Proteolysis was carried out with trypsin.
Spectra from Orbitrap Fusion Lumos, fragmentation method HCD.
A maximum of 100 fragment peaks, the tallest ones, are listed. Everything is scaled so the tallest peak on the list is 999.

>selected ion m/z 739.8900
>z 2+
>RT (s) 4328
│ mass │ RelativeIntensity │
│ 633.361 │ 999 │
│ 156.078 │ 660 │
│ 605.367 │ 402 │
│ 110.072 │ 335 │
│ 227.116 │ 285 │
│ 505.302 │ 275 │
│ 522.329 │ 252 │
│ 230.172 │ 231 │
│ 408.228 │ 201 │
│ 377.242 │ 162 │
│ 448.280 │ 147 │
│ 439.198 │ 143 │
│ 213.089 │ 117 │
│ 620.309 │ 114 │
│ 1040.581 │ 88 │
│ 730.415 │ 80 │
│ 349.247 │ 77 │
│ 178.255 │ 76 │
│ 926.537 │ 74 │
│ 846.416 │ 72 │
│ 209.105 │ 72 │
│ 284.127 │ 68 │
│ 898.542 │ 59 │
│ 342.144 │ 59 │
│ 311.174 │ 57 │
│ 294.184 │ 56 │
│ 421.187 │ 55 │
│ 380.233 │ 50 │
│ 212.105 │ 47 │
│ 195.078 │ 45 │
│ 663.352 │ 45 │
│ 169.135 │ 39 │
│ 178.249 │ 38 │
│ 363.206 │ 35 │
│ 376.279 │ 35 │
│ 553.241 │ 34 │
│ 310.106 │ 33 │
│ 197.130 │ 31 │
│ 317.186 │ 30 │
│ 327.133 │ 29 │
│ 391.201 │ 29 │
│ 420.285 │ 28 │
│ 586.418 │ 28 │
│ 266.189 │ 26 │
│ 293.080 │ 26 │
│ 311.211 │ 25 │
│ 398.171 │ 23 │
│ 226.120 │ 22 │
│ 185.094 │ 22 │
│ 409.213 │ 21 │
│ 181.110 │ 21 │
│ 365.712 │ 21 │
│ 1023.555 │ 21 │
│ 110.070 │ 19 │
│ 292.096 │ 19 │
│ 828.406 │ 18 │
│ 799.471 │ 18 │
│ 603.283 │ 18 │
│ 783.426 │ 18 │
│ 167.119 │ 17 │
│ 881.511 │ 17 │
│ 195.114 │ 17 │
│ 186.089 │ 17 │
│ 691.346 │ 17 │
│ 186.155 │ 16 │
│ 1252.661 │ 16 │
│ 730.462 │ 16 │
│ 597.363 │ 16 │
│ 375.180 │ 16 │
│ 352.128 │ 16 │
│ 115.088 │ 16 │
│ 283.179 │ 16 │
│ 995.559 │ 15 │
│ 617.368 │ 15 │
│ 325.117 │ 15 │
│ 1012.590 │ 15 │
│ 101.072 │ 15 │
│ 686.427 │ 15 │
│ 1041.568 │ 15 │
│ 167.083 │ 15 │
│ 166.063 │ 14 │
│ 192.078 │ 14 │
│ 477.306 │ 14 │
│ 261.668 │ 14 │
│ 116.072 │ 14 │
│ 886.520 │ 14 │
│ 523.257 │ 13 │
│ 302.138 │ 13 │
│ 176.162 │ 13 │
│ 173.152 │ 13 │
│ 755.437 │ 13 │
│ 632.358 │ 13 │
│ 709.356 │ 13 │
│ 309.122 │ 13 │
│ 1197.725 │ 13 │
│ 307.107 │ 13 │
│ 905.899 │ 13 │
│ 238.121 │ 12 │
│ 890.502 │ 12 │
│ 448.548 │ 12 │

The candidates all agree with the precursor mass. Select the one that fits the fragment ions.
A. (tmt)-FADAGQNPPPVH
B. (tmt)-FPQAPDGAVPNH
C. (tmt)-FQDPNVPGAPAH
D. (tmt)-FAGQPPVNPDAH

D, that is, (tmt)-FAGQPPVNPDAH. How many b and y ions match? 3 for A, 2 for B, 5 for C and 14 for D.

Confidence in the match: 0.99
Identified fragments: 633.361: b4, 156.078: y1, 605.367: a4, 110.072: Imm-H, 227.116: y2, 505.302: b3, 230.172: intact tag, 408.228: PPVN internal, 377.242: b1, 448.280: b2, 439.198: y4, 213.089: PD internal, 620.309: PPVNPD internal, 1040.581: b8, 730.415: b5, 349.247: a1, 926.537: b7, 846.416: y8, 209.105: y2-H2O, 284.127: PDA internal, 898.542: a7, 342.144: y3, 311.174: PVN internal, 294.184: PPV internal, 421.187: y4-H2O, 212.105: NP internal, 169.135: PV-CO internal, 553.241: y5, 197.130: PV internal, 327.133: NPD internal, 420.285: a2, 398.171: NPDA internal, 226.120: QP internal, 185.094: PD-CO internal, 1023.555: b8-NH3, 828.406: y8-H2O, 167.119: PP-CO internal, 195.114: PP internal, 186.089: GQ internal, 1252.661: b10, 1012.590: a8, 101.072: Imm-Q, 477.306: a3, 523.257: PVNPD internal